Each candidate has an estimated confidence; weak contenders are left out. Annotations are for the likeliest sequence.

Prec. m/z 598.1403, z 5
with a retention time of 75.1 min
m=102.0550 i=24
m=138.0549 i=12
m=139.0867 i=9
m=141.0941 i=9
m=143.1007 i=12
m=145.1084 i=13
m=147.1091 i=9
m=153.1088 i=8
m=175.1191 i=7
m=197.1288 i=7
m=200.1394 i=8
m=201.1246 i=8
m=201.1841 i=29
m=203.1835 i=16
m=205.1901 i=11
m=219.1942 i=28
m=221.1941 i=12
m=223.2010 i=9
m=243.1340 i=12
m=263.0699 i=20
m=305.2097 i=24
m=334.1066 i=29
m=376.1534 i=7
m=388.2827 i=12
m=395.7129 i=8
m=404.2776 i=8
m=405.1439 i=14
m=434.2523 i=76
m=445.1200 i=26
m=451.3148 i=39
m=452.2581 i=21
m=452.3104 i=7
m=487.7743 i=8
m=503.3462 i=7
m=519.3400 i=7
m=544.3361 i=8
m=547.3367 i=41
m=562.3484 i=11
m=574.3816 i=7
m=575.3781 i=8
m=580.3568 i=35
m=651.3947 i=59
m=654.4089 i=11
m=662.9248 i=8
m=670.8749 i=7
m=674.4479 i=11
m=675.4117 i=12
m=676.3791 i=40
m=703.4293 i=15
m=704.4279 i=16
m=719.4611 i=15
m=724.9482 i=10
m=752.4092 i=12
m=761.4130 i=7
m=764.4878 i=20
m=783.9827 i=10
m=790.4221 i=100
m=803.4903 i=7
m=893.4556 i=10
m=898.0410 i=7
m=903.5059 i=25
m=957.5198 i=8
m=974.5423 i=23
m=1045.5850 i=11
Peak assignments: 451.3148 y1, 580.3568 y2, 651.3947 y3, 764.4878 y4, 662.9248 y6++, 719.4611 y7++, 783.9827 y8++, 898.0410 y10++, 434.2523 b1, 547.3367 b2, 676.3791 b3, 790.4221 b4, 903.5059 b5, 974.5423 b6, 1045.5850 b7, 562.3484 y2-H2O, 654.4089 y6-NH3++, 957.5198 b6-NH3, 519.3400 a2, 243.1340 int LE, 263.0699 int M(ox)D, 334.1066 int AM(ox)D, 376.1534 int M(ox)DL, 405.1439 int AAM(ox)D, 674.4479 int LQK(itraq8), 803.4903 int ELQK(itraq8), 102.0550 imm E, 305.2097 whole tag, 452.3104 y1 isotope
What it could be:
1. (itraq8)-ELENLAAM(ox)DLELQK(itraq8)IAEK(itraq8) | 99%
Theoretical neutral mass: 2985.6825 Da | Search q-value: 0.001 | Protein match: Secretogranin-1 (Chgb, O35314) | Precursor neutral mass: 2985.665 Da | Order not fixed by the main ion series: D9-L10, Q13-K14

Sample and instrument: The sample under study is from Rattus rattus. The sample: material: INS-1E insulinoma cells; strain: INS-1E. The digestion used trypsin. Spectra from LTQ Orbitrap Velos, fragmentation method HCD.